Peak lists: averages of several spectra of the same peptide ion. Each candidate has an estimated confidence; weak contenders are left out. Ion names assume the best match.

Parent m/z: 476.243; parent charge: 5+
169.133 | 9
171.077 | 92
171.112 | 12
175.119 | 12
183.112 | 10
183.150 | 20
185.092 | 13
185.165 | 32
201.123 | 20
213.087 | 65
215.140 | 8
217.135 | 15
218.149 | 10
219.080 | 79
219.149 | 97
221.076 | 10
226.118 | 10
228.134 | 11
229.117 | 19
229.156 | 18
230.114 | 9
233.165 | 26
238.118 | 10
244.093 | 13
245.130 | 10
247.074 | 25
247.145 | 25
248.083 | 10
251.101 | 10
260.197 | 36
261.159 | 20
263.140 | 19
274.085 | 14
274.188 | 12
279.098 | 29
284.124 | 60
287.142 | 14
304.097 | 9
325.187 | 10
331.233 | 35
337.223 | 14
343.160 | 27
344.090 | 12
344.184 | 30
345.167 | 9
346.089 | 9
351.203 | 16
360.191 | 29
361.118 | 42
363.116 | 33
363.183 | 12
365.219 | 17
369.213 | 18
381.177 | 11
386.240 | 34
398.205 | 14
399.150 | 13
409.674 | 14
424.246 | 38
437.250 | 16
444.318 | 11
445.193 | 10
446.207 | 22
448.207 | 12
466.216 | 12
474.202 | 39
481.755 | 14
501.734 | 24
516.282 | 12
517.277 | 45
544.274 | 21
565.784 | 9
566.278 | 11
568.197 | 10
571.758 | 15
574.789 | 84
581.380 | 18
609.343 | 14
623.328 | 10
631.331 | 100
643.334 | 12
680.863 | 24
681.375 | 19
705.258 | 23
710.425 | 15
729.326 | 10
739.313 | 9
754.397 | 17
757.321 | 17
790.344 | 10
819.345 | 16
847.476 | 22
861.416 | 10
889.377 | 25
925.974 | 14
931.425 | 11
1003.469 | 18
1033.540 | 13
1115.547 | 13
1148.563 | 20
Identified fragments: y11++ = 631.331, y10++ = 574.789, a2 = 219.080, int. PDA = 284.124, y9++ = 517.277, b4 = 361.118, b5 = 474.202, y7++ = 424.246, y2 = 260.197, y3 = 331.233, b2 = 247.074, y12++ = 680.863, y7 = 847.476, a5 = 446.207, int. PDALF = 544.274, y10 = 1148.563, y12++ iso1 = 681.375, y5 = 581.380, y13++ = 754.397, b8 = 757.321, y6 = 710.425, y8++ = 481.755, y9 = 1033.540, int. GGL = 228.134, y4 = 444.318, y10-NH3++ = 566.278, int. GGLP = 325.187, a8 = 729.326, y10-H2O++ = 565.784, b8-H2O = 739.313, b3 = 304.097
Top hit: DMGGLPDALFVIDADHEHIAIK 0.99
Calculated monoisotopic mass: 2376.1784 Da; Share of listed intensity explained: 41%; Bond coverage: 17 of 21; Taxon: Escherichia coli

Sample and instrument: The sample originates from Escherichia coli. Spectra were acquired by HCD fragmentation.